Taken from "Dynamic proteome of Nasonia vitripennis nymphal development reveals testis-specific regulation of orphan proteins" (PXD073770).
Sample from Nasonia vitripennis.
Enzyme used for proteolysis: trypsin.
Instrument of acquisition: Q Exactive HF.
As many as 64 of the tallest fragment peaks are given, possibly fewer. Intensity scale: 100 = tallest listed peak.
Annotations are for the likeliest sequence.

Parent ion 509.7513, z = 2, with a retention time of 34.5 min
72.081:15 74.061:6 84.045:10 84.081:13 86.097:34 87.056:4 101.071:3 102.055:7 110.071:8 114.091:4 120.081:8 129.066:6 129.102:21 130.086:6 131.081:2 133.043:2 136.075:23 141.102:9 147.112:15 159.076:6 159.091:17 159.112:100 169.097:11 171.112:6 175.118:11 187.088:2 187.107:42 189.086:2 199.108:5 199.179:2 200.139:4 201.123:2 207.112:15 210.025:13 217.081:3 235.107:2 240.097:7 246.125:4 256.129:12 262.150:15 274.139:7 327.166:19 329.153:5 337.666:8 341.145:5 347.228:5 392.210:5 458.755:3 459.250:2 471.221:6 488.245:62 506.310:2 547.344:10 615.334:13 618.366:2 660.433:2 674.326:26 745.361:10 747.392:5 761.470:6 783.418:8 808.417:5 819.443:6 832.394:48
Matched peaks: 175.118 is y1 | 262.150 is y2 | 488.245 is y4 | 674.326 is y5 | 337.666 is y5++ | 745.361 is y6 | 832.394 is y7 | 187.107 is b2 | 274.139 is b3 | 471.221 is y4-NH3 | 329.153 is y5-NH3++ | 169.097 is b2-H2O | 256.129 is b3-H2O | 327.166 is b4-H2O | 159.112 is a2 | 131.081 is internal SA-CO | 159.076 is internal SA | 189.086 is internal ES-CO | 217.081 is internal ES | 72.081 is immonium V | 84.045 is immonium E-H2O | 102.055 is immonium E | 159.091 is immonium W
Sequences that fit:
- SVSAWPESR (confidence 99%)
Modifications: none | Theoretical neutral mass: 1017.4880 Da | Mass error: +0.1 ppm | Bonds covered: 6 of 8 | Source protein: Peptidase M20 dimerisation domain-containing protein (A0A7M7HCK2) | Location: 33-41 | Protein's organism: Nasonia vitripennis | Neutral mass: 1017.488 Da